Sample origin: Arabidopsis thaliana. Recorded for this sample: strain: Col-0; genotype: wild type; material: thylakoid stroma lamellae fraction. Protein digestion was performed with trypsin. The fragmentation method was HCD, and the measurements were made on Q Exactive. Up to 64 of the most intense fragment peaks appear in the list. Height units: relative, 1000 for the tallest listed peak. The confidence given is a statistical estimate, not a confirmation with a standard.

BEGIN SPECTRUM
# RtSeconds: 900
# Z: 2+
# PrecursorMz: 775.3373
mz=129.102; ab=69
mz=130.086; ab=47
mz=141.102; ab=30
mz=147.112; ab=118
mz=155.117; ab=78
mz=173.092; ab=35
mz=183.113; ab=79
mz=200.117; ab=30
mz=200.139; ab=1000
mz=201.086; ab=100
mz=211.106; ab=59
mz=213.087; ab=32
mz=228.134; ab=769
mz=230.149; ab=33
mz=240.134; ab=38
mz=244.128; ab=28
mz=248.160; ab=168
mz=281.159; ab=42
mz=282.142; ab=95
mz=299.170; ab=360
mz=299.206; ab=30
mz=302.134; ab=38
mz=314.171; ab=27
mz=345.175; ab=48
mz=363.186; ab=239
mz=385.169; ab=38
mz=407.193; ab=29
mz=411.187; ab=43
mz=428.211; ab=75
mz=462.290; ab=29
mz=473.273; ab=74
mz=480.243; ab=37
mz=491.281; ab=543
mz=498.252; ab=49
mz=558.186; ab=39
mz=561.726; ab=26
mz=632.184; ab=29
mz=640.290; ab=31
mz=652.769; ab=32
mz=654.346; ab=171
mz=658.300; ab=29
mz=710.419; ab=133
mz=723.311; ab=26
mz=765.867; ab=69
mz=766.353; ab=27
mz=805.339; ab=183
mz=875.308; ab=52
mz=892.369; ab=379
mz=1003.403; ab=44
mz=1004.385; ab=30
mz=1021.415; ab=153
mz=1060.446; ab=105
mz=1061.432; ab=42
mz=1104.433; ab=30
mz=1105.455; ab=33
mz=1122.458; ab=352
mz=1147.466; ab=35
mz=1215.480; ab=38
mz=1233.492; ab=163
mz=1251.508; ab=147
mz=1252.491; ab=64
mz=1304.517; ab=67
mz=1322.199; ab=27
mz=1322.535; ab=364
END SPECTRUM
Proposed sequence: NLAETESC[+47.9847]YKDTK
Match confidence: 0.90
Mods: trioxidation on C8; Elemental formula: C62H100N16O28S; Precursor mass error: -0.9 ppm; Matched intensity: 84%; Bonds covered: 11 of 12; Stretches of unproven order: N1-L2
Assigned peaks: 129.10: y1-H2O; 130.09: y1-NH3; 147.11: y1; 173.09: internal AE-CO; 200.14: a2; 201.09: internal AE; 211.11: b2-NH3; 228.13: b2; 230.15: y2-H2O; 244.13: internal KD; 248.16: y2; 281.16: b3-H2O; 282.14: b3-NH3; 299.17: b3; 302.13: internal AET; 314.17: internal LAE; 345.18: y3-H2O; 363.19: y3; 407.19: internal YKD; 411.19: b4-NH3; 428.21: b4; 473.27: y4-H2O; 491.28: y4; 558.19: internal C[+47.9847]YKD; 640.29: b6-H2O; 652.77: y11-H2O²⁺; 654.35: y5; 658.30: b6; 805.34: y6; 892.37: y7; 1003.40: y8-H2O; 1004.39: y8-NH3; 1021.42: y8; 1122.46: y9; 1233.49: y10-H2O; 1251.51: y10; 1304.52: y11-H2O; 1322.54: y11